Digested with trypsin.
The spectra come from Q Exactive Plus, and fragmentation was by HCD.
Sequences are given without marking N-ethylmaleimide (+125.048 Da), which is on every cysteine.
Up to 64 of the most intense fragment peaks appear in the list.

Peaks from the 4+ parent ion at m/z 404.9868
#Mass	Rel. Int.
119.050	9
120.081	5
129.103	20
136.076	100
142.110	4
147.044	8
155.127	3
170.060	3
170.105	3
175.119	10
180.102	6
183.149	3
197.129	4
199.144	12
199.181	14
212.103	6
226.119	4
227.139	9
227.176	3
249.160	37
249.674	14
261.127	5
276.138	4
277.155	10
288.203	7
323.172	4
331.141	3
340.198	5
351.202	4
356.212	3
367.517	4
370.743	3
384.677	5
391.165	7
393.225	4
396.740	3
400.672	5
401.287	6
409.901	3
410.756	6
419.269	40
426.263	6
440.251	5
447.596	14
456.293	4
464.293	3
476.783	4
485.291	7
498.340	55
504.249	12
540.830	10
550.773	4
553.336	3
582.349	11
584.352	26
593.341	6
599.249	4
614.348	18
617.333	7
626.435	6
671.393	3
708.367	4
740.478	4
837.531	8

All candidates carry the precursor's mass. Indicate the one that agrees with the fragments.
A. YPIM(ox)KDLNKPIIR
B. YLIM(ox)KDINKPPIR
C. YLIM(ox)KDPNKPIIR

C
A count of matched b and y ions gives 10 for A, 11 for B and 17 for C.

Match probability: 99%
Fragment ions: 136.076 Imm-Y, 175.119 y1, 199.181 int(LI-CO), 212.103 int(PN), 227.176 int(LI), 249.160 a2, 249.674 y4++, 261.127 int(IM(ox)), 276.138 int(M(ox)K), 277.155 b2, 288.203 y2, 340.198 int(PNK), 370.743 y6++, 391.165 int(M(ox)KD), 401.287 y3, 409.901 y10+++, 410.756 y7-NH3++, 419.269 y7++, 447.596 y11+++, 476.783 y8++, 485.291 y12+++, 498.340 y4, 504.249 int(IM(ox)KD), 540.830 y9++, 582.349 y10-CH4SO++, 614.348 y10++, 626.435 y5, 740.478 y6, 837.531 y7